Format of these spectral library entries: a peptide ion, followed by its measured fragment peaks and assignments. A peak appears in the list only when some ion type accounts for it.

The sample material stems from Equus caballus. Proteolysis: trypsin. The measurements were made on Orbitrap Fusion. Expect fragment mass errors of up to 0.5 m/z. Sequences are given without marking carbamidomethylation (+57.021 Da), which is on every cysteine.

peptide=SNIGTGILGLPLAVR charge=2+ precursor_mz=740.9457
555.42	999 [y_5]
556.35	142 [y_5+i]
625.40	176 [b_7-18]
640.62	201 [y_13^2]
643.32	165 [b_7]
668.53	130 [y_6]
725.58	924 [y_7]
726.58	360 [y_7+i]
732.18	528 [prec-18^2]
756.51	315 [b_8]
757.56	103 [b_8+i]
838.64	530 [y_8]
839.56	291 [y_8+i]
909.61	240 [b_10-17]
926.52	499 [b_10]
927.63	179 [b_10+i]
951.74	105 [y_9]
1008.73	213 [y_10]
1009.74	119 [y_10+i]
1166.82	105 [y_12]
Confidence: 99%

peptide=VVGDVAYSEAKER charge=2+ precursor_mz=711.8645
343.16	80 [a_4]
371.18	196 [b_4]
432.38	61 [y_3]
442.25	171 [a_5]
470.25	69 [b_5]
503.27	121 [y_4]
526.78	216 [y_9^2]
541.36	59 [b_6]
584.43	119 [y_10^2]
612.90	999 [y_11^2]
632.44	124 [y_5]
662.53	308 [y_12^2]
703.02	274 [prec-18^2]
719.39	318 [y_6]
720.34	104 [y_6+i]
882.45	499 [y_7]
883.43	142 [y_7+i]
920.40	56 [b_9]
953.43	731 [y_8]
954.45	263 [y_8+i]
1052.55	253 [y_9]
1053.48	77 [y_9+i]
1224.51	318 [y_11]
1225.55	160 [y_11+i]
1248.53	72 [b_12]
Confidence: 99%

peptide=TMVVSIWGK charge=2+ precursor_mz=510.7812
204.21	28 [y_2]
205.15	250 [a_2]
233.12	331 [b_2]
332.27	190 [b_3]
390.29	48 [y_3]
403.30	40 [a_4]
431.30	140 [b_4]
432.30	45 [b_4+i]
518.29	21 [b_5]
590.38	241 [y_5]
591.29	50 [y_5+i]
613.43	22 [b_6-18]
631.47	24 [b_6]
689.49	428 [y_6]
690.45	92 [y_6+i]
788.54	999 [y_7]
789.53	303 [y_7+i]
817.48	43 [b_7]
Confidence: 99%

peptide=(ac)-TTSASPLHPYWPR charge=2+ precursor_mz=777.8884
385.20	159 [b_4-18]
490.16	134 [b_5]
533.34	140 [y_8^2]
576.84	243 [y_9^2]
655.93	143 [y_11^2]
706.33	154 [y_12^2]
718.40	999 [y_5]
719.43	411 [y_5+i]
769.14	642 [prec-18^2]
837.45	662 [b_8]
838.47	202 [b_8+i]
855.37	198 [y_6]
856.34	134 [y_6+i]
1065.50	413 [y_8]
1066.57	245 [y_8+i]
1152.55	207 [y_9]
1283.50	236 [b_11]
1284.52	131 [b_11+i]
Confidence: 99%